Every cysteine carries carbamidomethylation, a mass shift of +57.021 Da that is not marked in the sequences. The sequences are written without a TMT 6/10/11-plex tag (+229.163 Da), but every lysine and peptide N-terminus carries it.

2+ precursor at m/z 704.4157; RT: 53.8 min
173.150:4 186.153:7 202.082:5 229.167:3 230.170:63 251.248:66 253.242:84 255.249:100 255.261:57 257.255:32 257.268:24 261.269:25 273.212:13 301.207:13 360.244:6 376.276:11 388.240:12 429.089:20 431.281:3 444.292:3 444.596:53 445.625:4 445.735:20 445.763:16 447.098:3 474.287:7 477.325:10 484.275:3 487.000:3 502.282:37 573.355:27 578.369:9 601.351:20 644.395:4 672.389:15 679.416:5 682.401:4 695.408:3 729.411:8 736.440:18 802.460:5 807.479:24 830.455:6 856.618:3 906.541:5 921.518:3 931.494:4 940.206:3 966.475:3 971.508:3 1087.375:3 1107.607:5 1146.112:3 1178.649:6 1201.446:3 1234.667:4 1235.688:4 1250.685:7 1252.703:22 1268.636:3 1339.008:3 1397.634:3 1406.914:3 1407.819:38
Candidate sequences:
* ASNVAGTTTK (confidence 0.99)
PTMs: only the fixed ones | Monoisotopic mass: 1406.8135 Da | Mass error: +2.4 ppm | Intensity explained: 38% | Order not fixed by the main ion series: none
Peak labels: [(376.276, "y1"), (477.325, "y2"), (578.369, "y3"), (679.416, "y4"), (736.440, "y5"), (807.479, "y6"), (906.541, "y7"), (1107.607, "y9"), (301.207, "b1"), (388.240, "b2"), (502.282, "b3"), (601.351, "b4"), (672.389, "b5"), (729.411, "b6"), (830.455, "b7"), (931.494, "b8"), (484.275, "b3-H2O"), (273.212, "a1"), (360.244, "a2"), (474.287, "a3"), (573.355, "a4"), (644.395, "a5"), (802.460, "a7"), (695.408, "precursor-H2O++"), (1407.819, "precursor"), (230.170, "whole tag")]

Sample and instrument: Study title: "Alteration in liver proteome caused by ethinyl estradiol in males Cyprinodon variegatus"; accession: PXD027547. Biological source: Cyprinodon variegatus. Sample conditions: run type: fraction series; material: liver; sex: male; TMT mix: 5 ethinyl estradiol 100 ng/L pools and 5 solvent control (DMSO) pools; time: 7 days exposure. Enzymatic digestion was performed using trypsin. MS used: LTQ Orbitrap Elite.